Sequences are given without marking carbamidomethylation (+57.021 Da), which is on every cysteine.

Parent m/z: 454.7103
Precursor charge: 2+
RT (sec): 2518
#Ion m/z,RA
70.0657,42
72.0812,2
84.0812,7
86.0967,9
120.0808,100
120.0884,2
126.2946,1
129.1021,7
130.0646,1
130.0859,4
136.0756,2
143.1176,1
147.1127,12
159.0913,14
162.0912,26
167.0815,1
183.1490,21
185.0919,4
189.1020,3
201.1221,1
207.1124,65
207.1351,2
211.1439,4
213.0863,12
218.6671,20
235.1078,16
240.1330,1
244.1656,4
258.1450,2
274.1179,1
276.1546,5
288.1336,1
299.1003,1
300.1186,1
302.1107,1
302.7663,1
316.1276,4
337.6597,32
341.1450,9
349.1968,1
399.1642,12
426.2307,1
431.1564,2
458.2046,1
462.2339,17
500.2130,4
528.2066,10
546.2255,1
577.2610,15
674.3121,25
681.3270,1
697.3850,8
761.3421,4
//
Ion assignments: y1 = 147.1127, y2 = 276.1546, y3 = 462.2339, y4 = 577.2610, y5 = 674.3121, y5(2+) = 337.6597, y6 = 761.3421, b2 = 235.1078, y1-H2O = 129.1021, y1-NH3 = 130.0859, y2-H2O = 258.1450, a2 = 207.1124, internal-SP-H2O = 167.0815, internal-SP = 185.0919, internal-PD = 213.0863, internal-DW-CO = 274.1179, internal-WE-CO = 288.1336, internal-SPD = 300.1186, internal-DW = 302.1107, internal-WE = 316.1276, internal-PDW = 399.1642, internal-DWE = 431.1564, internal-PDWE = 528.2066, imm P = 70.0657, imm K-NH3 = 84.0812, imm F = 120.0808, imm W = 159.0913
Top candidate: FSPDWEK
Match probability: 99%
Modified residues: none
Chemical formula: C43H57N9O13
Cleavages seen: 6 of 6
Taxon: Drosophila melanogaster
Order not fixed by the main ion series: none

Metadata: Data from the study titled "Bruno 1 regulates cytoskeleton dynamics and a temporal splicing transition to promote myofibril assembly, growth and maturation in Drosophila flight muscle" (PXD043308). The material is from Drosophila melanogaster. Experimental condition: material: flight muscle. The digestion used trypsin. Instrument and fragmentation method: Q Exactive HF, HCD.